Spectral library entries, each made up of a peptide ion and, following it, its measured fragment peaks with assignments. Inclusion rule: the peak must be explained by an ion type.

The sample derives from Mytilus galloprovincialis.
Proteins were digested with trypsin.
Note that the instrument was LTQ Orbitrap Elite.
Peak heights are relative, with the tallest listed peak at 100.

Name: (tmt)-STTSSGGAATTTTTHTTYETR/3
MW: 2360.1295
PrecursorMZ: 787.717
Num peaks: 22
110.071 30 Imm-H
175.119 13 y1
202.082 13 int SGG
211.119 11 int TH-CO
230.170 23 cleaved tag
239.113 14 int TH
276.166 55 y2
418.250 12 b2
519.297 17 b3
588.319 10 b4-H2O
606.331 11 b4
669.319 25 y5
750.384 15 b6
770.363 50 y6
779.408 16 a7
807.403 100 b7
850.444 18 a8
878.443 59 b8
907.428 49 y7
949.475 30 b9
1008.471 24 y8
1210.562 16 y10
Confidence in the match: 99%

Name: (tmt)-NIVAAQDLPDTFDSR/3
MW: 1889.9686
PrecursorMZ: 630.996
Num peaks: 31
101.070 7 Imm-Q
120.081 14 Imm-F
158.092 12 y1-NH3
175.119 15 y1
185.092 11 int PD-CO
200.103 8 int AQ
213.087 19 int PD
230.170 41 cleaved tag
244.093 15 int QD
244.140 10 y2-H2O
245.125 9 y2-NH3
262.151 85 y2
314.134 16 int PDT
316.218 6 a1
344.213 56 b1
360.152 6 y3-NH3
364.151 5 int DTF
377.178 9 y3
429.302 34 a2
457.296 100 b2
528.373 12 a3
556.365 88 b3
625.294 41 y5
627.402 99 b4
698.439 37 b5
740.321 32 y6
819.363 7 y7-H2O
837.374 64 y7
941.526 28 b7
950.456 7 y8
1054.606 9 b8
Confidence in the match: 99%

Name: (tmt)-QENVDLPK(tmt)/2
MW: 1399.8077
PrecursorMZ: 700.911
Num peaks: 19
230.170 87 cleaved tag
329.145 5 int NVD
330.234 20 a1
358.229 24 b1
376.276 20 y1
458.188 2 int ENVD
459.276 9 a2
473.328 83 y2
487.271 27 b2
573.320 8 a3
586.412 30 y3
601.314 38 b3
797.396 3 b5-H2O
798.382 11 b5-NH3
800.502 2 y5
815.410 100 b5
900.499 7 a6
914.552 5 y6
928.493 15 b6
Confidence in the match: 99%

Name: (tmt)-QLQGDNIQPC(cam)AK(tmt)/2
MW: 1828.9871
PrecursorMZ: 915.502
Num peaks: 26
230.170 100 cleaved tag
287.098 6 int GDN
329.128 5 int PC(cam)A
330.234 40 a1
358.229 74 b1
376.276 20 y1
400.184 3 int GDNI
443.320 10 a2
447.313 16 y2
471.312 24 b2
571.376 4 a3
599.372 25 b3
607.343 11 y3
656.395 4 b4
704.397 78 y4
754.390 4 b5-NH3
771.420 44 b5
815.427 14 y5-NH3
832.451 9 y5
857.469 12 a6
868.431 7 b6-NH3
885.463 65 b6
970.555 10 a7
998.551 19 b7
1109.576 5 b8-NH3
1126.607 12 b8
Confidence in the match: 99%